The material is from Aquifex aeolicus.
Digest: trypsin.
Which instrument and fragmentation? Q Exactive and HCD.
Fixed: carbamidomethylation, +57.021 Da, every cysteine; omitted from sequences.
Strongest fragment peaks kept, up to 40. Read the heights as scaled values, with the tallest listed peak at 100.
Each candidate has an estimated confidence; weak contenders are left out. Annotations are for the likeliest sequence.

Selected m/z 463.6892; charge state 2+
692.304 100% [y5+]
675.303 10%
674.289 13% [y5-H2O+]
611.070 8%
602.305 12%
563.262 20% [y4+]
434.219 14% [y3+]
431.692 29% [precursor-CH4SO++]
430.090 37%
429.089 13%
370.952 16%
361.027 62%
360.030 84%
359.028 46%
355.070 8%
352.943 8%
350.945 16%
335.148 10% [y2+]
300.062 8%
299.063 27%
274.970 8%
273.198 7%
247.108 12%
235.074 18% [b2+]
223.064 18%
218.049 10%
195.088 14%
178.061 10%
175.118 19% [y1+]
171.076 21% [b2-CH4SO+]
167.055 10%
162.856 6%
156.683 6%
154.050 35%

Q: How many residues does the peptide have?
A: Its length is 7 residues.

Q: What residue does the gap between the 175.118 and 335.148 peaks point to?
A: A residue mass of 160.031, that of cysteine (C) with carbamidomethylation, matches the observed gap of 160.030.

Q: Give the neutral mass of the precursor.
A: Neutral mass = 2 × (m/z − 1.00728) = 925.364 Da.

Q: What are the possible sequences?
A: SM(ox)EEVCR [0.99]

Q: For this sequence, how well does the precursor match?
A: A theoretical m/z of 463.6890 puts the error at +0.5 ppm.